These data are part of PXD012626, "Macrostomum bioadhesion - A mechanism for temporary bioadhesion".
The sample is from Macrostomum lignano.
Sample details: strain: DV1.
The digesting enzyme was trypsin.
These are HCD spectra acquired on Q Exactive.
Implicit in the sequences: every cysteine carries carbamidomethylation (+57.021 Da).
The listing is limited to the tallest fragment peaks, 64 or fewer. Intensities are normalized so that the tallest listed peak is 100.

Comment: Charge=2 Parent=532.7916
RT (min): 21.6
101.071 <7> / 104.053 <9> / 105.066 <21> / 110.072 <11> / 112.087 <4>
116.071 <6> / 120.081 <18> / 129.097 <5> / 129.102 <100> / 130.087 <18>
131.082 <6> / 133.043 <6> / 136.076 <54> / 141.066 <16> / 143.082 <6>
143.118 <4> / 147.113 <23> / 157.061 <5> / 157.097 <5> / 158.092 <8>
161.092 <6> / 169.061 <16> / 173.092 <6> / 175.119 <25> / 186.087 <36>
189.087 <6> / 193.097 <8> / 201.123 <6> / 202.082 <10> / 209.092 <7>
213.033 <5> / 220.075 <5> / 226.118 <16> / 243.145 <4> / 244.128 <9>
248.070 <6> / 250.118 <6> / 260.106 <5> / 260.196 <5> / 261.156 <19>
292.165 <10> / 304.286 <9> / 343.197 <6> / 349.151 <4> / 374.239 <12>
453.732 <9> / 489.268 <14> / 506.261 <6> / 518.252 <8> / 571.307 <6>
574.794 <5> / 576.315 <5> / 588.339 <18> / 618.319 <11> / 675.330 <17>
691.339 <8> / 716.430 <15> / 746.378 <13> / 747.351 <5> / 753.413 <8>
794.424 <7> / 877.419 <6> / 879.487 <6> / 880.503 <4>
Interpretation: ANYKVDINK, very high
Modifications: none | Elemental formula: C47H77N13O15 | Error: +2.3 ppm | Backbone bonds with an ion: 7 of 8 | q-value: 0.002 | Measured neutral mass: 1063.569 Da | Peptide ends: one end was not made by the enzyme
Peak annotations:
101.071 <7> [none] / 104.053 <9> [none] / 105.066 <21> [none] / 110.072 <11> [none] / 112.087 <4> [none]
116.071 <6> [none] / 120.081 <18> [none] / 129.097 <5> [none] / 129.102 <100> [y1-H2O] / 130.087 <18> [y1-NH3]
131.082 <6> [none] / 133.043 <6> [none] / 136.076 <54> [immonium Y] / 141.066 <16> [none] / 143.082 <6> [none]
143.118 <4> [none] / 147.113 <23> [y1] / 157.061 <5> [none] / 157.097 <5> [none] / 158.092 <8> [a2]
161.092 <6> [none] / 169.061 <16> [b2-NH3] / 173.092 <6> [none] / 175.119 <25> [none] / 186.087 <36> [b2]
189.087 <6> [none] / 193.097 <8> [none] / 201.123 <6> [none] / 202.082 <10> [none] / 209.092 <7> [none]
213.033 <5> [none] / 220.075 <5> [none] / 226.118 <16> [none] / 243.145 <4> [y2-H2O] / 244.128 <9> [y2-NH3]
248.070 <6> [none] / 250.118 <6> [none] / 260.106 <5> [none] / 260.196 <5> [none] / 261.156 <19> [y2]
292.165 <10> [none] / 304.286 <9> [none] / 343.197 <6> [KVD internal] / 349.151 <4> [b3] / 374.239 <12> [y3]
453.732 <9> [none] / 489.268 <14> [y4] / 506.261 <6> [YKVD internal] / 518.252 <8> [none] / 571.307 <6> [y5-NH3]
574.794 <5> [none] / 576.315 <5> [b5] / 588.339 <18> [y5] / 618.319 <11> [none] / 675.330 <17> [none]
691.339 <8> [b6] / 716.430 <15> [y6] / 746.378 <13> [none] / 747.351 <5> [none] / 753.413 <8> [none]
794.424 <7> [none] / 877.419 <6> [none] / 879.487 <6> [y7] / 880.503 <4> [none]